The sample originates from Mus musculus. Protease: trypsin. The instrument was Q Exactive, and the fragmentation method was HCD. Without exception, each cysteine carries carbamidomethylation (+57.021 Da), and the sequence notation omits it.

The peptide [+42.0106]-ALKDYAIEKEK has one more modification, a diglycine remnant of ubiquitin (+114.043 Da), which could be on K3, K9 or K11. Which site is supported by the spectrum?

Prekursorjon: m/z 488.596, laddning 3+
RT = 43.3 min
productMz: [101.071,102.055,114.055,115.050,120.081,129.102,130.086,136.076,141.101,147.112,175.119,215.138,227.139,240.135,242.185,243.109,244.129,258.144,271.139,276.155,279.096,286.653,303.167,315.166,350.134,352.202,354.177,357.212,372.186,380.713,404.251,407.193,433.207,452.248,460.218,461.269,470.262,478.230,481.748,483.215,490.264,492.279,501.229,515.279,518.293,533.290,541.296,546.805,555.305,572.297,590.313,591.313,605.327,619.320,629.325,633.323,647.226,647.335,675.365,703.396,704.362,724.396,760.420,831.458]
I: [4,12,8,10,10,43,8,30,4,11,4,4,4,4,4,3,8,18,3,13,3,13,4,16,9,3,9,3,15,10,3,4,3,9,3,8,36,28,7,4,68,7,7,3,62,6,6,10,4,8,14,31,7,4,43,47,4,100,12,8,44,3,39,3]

Site assignment: K9 ([+42.0106]-ALKDYAIEK[+114.0429]EK). y(1) at 147.112 and y(2) at 276.155 can be explained by K9 but not by K11. A fit to y(3) at 518.293, b(5) at 633.323 and y(4) at 647.335 is obtained with K9 and not with K3.

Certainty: secure, 99%
Labelled peaks:
| m/z | ion |
|---|---|
| 102.06 | imm. E |
| 114.06 | b(1) |
| 129.10 | y(1)-H2O |
| 130.09 | y(1)-NH3 |
| 136.08 | imm. Y |
| 147.11 | y(1) |
| 227.14 | b(2) |
| 242.19 | int LK |
| 244.13 | int KD |
| 258.14 | y(2)-H2O |
| 276.16 | y(2) |
| 279.10 | int DY |
| 315.17 | y(4)-H2O 2+ |
| 350.13 | int DYA |
| 354.18 | int EK[+114.0429]-H2O |
| 357.21 | int LKD |
| 372.19 | int EK[+114.0429] |
| 380.71 | y(5) 2+ |
| 407.19 | int KDY |
| 452.25 | b(4)-H2O |
| 470.26 | b(4) |
| 478.23 | int KDYA |
| 483.22 | int EK[+114.0429]E-H2O |
| 501.23 | int EK[+114.0429]E |
| 518.29 | y(3) |
| 605.33 | a(5) |
| 619.32 | y(9) 2+ |
| 629.33 | y(4)-H2O |
| 633.32 | b(5) |
| 647.34 | y(4) |
| 704.36 | b(6) |
| 760.42 | y(5) |
| 831.46 | y(6) |